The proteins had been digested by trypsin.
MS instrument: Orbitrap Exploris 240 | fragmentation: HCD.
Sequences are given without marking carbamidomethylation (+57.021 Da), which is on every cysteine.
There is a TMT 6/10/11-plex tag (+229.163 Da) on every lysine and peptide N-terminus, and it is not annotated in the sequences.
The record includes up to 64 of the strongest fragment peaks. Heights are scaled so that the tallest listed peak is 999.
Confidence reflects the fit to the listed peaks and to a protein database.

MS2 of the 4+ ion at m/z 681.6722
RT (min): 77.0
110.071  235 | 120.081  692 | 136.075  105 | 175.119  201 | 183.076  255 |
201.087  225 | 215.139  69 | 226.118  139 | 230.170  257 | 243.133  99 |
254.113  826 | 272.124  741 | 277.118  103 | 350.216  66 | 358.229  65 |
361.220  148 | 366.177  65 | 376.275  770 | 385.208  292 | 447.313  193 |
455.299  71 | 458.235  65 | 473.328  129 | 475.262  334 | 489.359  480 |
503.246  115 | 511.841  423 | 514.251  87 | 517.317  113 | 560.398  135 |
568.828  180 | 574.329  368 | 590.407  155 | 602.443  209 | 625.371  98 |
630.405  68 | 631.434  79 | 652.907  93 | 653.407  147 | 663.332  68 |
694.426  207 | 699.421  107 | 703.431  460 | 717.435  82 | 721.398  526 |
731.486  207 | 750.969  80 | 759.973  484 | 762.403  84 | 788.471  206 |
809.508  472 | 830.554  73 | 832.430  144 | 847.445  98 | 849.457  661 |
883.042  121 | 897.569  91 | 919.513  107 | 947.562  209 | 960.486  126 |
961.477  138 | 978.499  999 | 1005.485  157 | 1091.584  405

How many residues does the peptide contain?
Length: 20 residues.

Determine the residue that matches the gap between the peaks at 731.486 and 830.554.
Difference 99.068, in line with valine (V) (residue mass 99.068).

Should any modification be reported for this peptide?
No, nothing to report.

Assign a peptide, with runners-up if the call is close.
GAPPKIPGGATLVFEVELLK
P(correct): 99%

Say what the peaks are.
Imm-F at 120.081, cleaved tag at 230.170, b(2) at 358.229, y(1) at 376.275, b(5)^2 at 455.299, y(2) at 489.359, b(6)^2 at 511.841, y(3) at 602.443, b(10)^2 at 652.907, b(10)^2 isotope at 653.407, b(11)-H2O^2 at 694.426, b(11)^2 at 703.431, y(4) at 731.486, b(12)-H2O^2 at 750.969, b(12)^2 at 759.973, b(13)^2 at 809.508, y(5) at 830.554, b(14)^2 at 883.042, b(15)^2 at 947.562

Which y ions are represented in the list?
y1, y2, y3, y4 and y5.

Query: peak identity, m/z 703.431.
The peak at m/z 703.431 is assigned to b(11)^2, which represents the first 11 residues (GAPPKIPGGAT), charge 2+.